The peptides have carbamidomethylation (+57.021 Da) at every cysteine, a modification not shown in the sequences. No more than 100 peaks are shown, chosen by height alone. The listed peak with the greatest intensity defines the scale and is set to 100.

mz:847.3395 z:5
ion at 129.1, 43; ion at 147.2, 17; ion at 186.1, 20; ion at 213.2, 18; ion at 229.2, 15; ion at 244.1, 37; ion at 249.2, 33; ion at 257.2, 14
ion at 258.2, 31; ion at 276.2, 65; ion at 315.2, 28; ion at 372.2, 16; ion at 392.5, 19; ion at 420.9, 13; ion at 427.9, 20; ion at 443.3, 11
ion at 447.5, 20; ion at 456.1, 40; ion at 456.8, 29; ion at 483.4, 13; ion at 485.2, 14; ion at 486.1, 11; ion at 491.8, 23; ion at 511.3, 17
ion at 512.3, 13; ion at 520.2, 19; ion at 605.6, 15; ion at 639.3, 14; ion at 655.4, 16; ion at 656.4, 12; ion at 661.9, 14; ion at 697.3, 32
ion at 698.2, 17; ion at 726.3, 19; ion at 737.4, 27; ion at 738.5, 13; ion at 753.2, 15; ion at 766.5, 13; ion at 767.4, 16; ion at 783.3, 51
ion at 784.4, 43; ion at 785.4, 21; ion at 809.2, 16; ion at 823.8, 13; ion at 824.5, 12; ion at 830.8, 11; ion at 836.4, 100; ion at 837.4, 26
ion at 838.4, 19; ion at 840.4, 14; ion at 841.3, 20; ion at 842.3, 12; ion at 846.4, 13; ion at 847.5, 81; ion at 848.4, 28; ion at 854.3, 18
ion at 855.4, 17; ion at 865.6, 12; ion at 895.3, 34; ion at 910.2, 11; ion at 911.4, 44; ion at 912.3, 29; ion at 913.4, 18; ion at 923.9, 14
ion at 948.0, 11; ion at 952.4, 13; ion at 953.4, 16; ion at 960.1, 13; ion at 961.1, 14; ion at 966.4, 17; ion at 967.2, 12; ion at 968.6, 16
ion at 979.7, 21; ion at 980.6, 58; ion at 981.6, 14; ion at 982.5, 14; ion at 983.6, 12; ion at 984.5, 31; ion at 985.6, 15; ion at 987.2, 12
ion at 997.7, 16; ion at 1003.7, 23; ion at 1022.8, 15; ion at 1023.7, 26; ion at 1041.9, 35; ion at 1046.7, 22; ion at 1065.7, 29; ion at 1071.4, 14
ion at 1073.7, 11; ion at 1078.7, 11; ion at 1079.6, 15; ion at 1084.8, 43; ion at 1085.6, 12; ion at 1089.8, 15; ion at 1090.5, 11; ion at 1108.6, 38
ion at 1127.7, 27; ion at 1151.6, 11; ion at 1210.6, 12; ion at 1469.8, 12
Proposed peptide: unassigned
Measured neutral mass: 4231.661 Da

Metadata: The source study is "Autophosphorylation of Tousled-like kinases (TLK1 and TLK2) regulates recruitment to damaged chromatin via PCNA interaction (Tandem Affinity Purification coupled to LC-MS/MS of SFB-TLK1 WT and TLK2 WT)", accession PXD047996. Sample source (organism): Homo sapiens. Experimental condition: strain: HEK293T; material: cell lysate, soluble fraction; genotype: overexpression of SFB-tagged TLK2 wild type; treatment: bait SFB-TLK2; time: 24 hours after transfection; medium: DMEM with 10% fetal bovine serum; extract: tandem affinity purification (streptavidin, S-protein). MS instrument: Orbitrap Fusion. The fragment scans are low resolution (about ±0.5 m/z).